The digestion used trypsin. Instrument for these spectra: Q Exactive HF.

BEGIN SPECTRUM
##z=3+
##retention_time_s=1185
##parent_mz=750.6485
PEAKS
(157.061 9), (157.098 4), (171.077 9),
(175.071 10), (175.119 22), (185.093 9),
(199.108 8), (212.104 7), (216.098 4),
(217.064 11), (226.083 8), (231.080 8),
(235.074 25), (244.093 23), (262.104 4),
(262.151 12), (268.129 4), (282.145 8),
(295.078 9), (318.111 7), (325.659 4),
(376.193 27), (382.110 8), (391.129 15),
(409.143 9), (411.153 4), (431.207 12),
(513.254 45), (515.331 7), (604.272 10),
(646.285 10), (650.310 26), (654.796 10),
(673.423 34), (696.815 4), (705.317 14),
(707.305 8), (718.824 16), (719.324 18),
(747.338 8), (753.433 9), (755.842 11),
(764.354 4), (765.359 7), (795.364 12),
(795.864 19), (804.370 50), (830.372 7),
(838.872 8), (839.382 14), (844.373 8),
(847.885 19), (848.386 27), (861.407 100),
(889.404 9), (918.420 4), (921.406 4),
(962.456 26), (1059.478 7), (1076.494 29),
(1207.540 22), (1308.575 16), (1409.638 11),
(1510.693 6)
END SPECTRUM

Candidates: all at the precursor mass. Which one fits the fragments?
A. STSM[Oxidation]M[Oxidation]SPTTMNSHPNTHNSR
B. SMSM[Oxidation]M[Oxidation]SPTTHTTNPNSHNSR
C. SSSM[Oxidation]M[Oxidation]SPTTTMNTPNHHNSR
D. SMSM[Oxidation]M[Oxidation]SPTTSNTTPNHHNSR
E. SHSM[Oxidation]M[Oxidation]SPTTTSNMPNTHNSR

C
Compare the matched b and y ions: 5 for A, 4 for B, 25 for C, 10 for D and 4 for E.

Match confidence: firm, 99%
Fragment annotation: 157.06 b2-H2O, 157.10 internal-SP-CO, 175.07 b2, 175.12 y1, 185.09 internal-SP, 199.11 internal-PT, 212.10 internal-PN, 216.10 internal-NT, 217.06 internal-SM[Oxidation]-H2O, 235.07 internal-SM[Oxidation], 244.09 b3-H2O, 262.10 b3, 262.15 y2, 295.08 internal-M[Oxidation]M[Oxidation], 325.66 y5++, 376.19 y3, 382.11 internal-SM[Oxidation]M[Oxidation], 391.13 b4-H2O, 409.14 b4, 431.21 y7++, 513.25 y4, 604.27 y10++, 646.29 y11-NH3++, 650.31 y5, 654.80 y11++, 696.82 y12-NH3++, 705.32 y12++, 755.84 y13++, 764.35 y6, 795.36 y14-H2O++, 795.86 y14-NH3++, 804.37 y14++, 838.87 y15-H2O++, 839.38 y15-NH3++, 844.37 y7-NH3, 847.89 y15++, 848.39 y15++ isotope, 861.41 y7, 889.40 y16-CH4SO++, 921.41 y16++, 962.46 y8, 1059.48 y9-NH3, 1076.49 y9, 1207.54 y10, 1308.58 y11, 1409.64 y12, 1510.69 y13